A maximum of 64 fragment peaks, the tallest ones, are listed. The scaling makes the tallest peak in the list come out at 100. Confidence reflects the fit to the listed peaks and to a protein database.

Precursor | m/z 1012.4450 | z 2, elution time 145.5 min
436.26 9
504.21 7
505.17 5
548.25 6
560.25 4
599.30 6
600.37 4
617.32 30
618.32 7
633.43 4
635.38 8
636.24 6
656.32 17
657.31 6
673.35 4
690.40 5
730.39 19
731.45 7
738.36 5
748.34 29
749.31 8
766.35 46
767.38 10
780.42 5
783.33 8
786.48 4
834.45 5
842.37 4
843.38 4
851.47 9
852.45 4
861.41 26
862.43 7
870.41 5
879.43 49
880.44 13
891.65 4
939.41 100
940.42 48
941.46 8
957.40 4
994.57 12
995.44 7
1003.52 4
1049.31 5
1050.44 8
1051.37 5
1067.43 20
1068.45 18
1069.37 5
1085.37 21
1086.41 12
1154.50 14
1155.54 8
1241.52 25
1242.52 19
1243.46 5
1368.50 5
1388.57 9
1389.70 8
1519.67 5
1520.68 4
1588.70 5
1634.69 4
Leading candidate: NQFDMFSSQPWGYFNR
Est. probability: 99%
Competing matches: nothing close
PTMs: none | Monoisotopic mass: 2022.8683 Da | Matched intensity: 57% | Bonds covered: 10 of 15 | Measured neutral mass: 2022.875 Da | Order not fixed by the main ion series: N1-F3, P10-W11, F14-R16
Matched peaks: {"436.26": "y3", "599.30": "y4", "656.32": "y5", "939.41": "y7", "1067.43": "y8", "1154.50": "y9", "1241.52": "y10", "1388.57": "y11", "1519.67": "y12", "1634.69": "y13", "505.17": "b4", "636.24": "b5", "783.33": "b6", "870.41": "b7", "957.40": "b8", "1085.37": "b9", "1368.50": "b11", "1588.70": "b13", "1050.44": "y8-NH3", "766.35": "b6-NH3", "1003.52": "precursor-H2O++", "657.31": "y5 isotope", "767.38": "b6-NH3 isotope", "940.42": "y7 isotope", "1051.37": "y8-NH3 isotope", "1086.41": "b9 isotope", "1155.54": "y9 isotope", "1242.52": "y10 isotope", "1389.70": "y11 isotope", "1520.68": "y12 isotope"}

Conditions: The sample material stems from Magallana gigas. Conditions of this sample: material: gill mitochondria; extract: phosphoprotein-enriched mitochondrial proteins. Cleaved with trypsin. The experiment used CID for fragmentation. Low-resolution MS/MS; allow 0.5 m/z on fragment masses.